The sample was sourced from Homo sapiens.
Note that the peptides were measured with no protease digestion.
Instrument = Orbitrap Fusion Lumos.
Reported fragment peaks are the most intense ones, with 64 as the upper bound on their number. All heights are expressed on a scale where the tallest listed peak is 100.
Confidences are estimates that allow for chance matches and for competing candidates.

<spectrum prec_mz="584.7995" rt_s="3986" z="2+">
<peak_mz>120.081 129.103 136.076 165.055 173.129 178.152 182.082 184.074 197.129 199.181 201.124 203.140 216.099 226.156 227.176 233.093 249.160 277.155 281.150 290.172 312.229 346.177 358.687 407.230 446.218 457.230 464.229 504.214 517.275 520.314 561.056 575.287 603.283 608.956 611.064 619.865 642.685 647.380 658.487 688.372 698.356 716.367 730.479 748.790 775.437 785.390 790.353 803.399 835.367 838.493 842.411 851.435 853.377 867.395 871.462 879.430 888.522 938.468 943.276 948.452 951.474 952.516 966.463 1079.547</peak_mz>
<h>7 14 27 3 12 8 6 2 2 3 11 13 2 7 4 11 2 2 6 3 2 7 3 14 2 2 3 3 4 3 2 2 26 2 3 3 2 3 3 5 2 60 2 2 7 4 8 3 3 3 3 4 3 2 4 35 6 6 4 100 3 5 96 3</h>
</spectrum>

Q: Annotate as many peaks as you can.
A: 203.140: y2 +IA, 290.172: y3 +S, 504.214: b4, 603.283: b5 +V, 716.367: b6 +L, 358.687: b6^2, 879.430: b7 +Y, 966.463: b8 +S, 1079.547: b9 +I, 647.380: y6-H2O, 698.356: b6-H2O, 948.452: b8-H2O, 575.287: a5, 688.372: a6, 851.435: a7, 938.468: a8, 173.129: int. SI-CO, 201.124: int. SI, 249.160: int. LY-CO, 277.155: int. LY, 457.230: int. DEVL, 136.076: Imm-Y

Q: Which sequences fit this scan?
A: KMDEVLYSIA
How sure: 99%

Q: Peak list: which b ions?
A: b4, b5, b6, b7, b8 and b9.

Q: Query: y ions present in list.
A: y2 and y3.